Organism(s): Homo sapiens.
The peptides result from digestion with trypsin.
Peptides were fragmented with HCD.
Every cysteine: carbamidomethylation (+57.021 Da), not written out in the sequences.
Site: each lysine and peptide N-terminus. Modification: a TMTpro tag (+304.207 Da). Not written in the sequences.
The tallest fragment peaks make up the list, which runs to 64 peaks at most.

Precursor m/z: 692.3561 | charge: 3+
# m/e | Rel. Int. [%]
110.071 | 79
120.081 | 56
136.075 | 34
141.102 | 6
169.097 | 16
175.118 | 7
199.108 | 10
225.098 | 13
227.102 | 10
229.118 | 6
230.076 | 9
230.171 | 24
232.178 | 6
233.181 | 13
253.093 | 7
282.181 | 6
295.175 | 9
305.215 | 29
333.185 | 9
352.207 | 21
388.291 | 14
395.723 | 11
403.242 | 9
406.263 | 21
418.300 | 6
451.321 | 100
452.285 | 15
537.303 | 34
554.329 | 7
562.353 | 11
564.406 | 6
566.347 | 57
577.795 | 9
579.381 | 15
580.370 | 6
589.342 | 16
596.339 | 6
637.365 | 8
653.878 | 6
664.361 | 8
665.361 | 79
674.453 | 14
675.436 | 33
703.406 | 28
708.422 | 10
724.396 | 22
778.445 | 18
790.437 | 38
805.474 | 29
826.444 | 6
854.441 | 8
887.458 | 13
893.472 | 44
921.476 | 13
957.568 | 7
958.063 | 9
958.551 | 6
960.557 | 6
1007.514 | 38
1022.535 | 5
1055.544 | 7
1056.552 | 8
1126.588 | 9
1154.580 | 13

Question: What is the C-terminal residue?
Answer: Lysine, symbol K.

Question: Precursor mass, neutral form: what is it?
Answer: 2074.046 Da, where the mass equals 3 times (m/z − 1.00728).

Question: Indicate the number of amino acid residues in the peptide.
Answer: It contains 12 residues.

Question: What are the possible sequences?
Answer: TMQIDNFMSHDK (99%)

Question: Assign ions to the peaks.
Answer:
- 451.321: y1
- 665.361: b3
- 110.071: Imm-H
- 566.347: y2
- 120.081: Imm-F
- 893.472: b5
- 790.437: y4
- 1007.514: b6
- 537.303: b2
- 305.215: whole tag
- 703.406: y3
- 406.263: b1
- 352.207: y3^2+
- 778.445: b4
- 921.476: y5
- 1154.580: b7
- 225.098: internal-SH
- 395.723: y4^2+
- 1126.588: a7
- 230.076: internal-DN
- 637.365: a3
- 253.093: internal-HD
- 229.118: internal-ID

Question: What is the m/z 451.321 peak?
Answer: Ion y1 is the peak at m/z 451.321: the last residue (K), charge 1+.

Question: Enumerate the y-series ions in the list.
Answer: y1, y2, y3, y4 and y5.

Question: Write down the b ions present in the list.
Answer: b1, b2, b3, b4, b5, b6 and b7.